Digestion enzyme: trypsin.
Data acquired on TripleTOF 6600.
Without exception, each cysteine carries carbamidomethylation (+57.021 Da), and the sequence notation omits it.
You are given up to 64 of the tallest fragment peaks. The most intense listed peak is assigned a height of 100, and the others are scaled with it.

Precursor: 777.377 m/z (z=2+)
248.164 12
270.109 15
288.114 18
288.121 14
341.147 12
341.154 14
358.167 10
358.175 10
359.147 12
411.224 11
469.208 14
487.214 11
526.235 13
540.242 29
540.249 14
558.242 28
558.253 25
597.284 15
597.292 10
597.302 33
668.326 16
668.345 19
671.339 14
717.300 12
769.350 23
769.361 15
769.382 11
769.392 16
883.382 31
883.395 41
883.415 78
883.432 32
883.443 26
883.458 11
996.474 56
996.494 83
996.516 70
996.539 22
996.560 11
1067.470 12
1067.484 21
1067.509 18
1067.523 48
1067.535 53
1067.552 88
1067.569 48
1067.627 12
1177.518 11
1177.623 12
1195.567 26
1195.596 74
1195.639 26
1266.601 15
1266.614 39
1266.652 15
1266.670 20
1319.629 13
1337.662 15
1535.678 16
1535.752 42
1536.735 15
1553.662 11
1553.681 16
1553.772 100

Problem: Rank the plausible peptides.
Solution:
- ESAAQALNTAADYTK | 0.99

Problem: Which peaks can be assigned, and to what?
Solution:
248.164 y2
411.224 y3
597.284 y5
668.326 y6
769.382 y7
883.415 y8
996.494 y9
1067.535 y10
1195.596 y11
1266.614 y12
1337.662 y13
288.121 b3
487.214 b5
558.253 b6
671.339 b7
270.109 b3-H2O
341.147 b4-H2O
469.208 b5-H2O
540.242 b6-H2O
358.175 int(SAAQ)

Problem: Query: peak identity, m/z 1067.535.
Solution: The peak at m/z 1067.535 belongs to y10, i.e. the last 10 residues (ALNTAADYTK), charge 1+.

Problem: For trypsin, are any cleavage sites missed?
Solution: Count: 0.

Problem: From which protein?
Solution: Seed biotin-containing protein SBP65 isoform X1 (LOC107911713, A0A1U8L9Y4), residues 263 to 277 (other genes whose proteins hold it: 1).

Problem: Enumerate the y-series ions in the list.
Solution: y2, y3, y5, y6, y7, y8, y9, y10, y11, y12 and y13.